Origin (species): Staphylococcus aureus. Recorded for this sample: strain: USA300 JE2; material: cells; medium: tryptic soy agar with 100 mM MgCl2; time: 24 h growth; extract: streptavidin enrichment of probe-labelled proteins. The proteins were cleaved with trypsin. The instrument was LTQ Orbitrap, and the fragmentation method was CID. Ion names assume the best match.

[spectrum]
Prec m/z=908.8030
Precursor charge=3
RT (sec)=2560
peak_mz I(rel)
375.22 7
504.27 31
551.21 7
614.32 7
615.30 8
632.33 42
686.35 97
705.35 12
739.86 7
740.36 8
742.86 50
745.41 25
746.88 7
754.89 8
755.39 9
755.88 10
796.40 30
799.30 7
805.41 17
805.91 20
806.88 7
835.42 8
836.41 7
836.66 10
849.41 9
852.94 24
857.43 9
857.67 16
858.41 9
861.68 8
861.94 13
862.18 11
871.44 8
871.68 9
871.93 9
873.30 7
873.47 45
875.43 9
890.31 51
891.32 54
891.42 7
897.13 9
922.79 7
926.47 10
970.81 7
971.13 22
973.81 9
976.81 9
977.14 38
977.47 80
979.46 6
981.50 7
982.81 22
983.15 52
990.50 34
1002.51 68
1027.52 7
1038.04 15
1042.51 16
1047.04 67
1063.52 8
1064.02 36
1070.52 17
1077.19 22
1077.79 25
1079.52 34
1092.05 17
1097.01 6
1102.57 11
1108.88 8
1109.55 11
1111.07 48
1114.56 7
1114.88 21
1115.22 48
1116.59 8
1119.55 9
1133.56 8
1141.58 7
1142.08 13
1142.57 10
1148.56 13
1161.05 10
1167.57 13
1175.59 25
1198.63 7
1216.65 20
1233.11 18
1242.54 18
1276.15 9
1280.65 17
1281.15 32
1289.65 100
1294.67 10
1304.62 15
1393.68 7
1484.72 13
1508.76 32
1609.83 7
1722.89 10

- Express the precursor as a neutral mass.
  2723.387 Da, calculated as (m/z − 1.00728) × 3.

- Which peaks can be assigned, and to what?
  375.22 is y3 +DIK; 504.27 is y4 +E; 632.33 is y5 +Q; 745.41 is y6 +I; 873.47 is y7 +Q; 1002.51 is y8 +E; 1216.65 is y10 +TL; 1042.51 is y18²⁺; 1092.05 is y19²⁺ +V; 1141.58 is y20²⁺ +V; 1294.67 is b12; 705.35 is b13²⁺ +D; 1508.76 is b14 +V; 754.89 is b14²⁺; 805.41 is b15²⁺ +T; 1722.89 is b16 +L; 926.47 is b17²⁺ +E; 990.50 is b18²⁺ +Q; 1047.04 is b19²⁺ +I; 1111.07 is b20²⁺ +Q; 1175.59 is b21²⁺ +E; 1233.11 is b22²⁺ +D; 1289.65 is b23²⁺ +I; 614.32 is y5-H2O; 615.30 is y5-NH3; 1198.63 is y10-H2O; 875.43 is y15-H2O²⁺; 796.40 is b15-H2O²⁺; 852.94 is b16-H2O²⁺; 981.50 is b18-H2O²⁺; 1038.04 is b19-H2O²⁺; 1102.57 is b20-NH3²⁺; 1280.65 is b23-H2O²⁺; 1281.15 is b23-NH3²⁺; 755.39 is b14²⁺+i; 755.88 is b14²⁺+2i; 805.91 is b15²⁺+i; 1142.08 is y20²⁺+i

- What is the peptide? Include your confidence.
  {"IDTIVVSTQHAEDVTLEQIQEDIK": 0.99}

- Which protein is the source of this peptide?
  S-adenosylmethionine synthase (metK, P50307), residues 194 to 217; the same sequence is also encoded elsewhere (other genes: 2).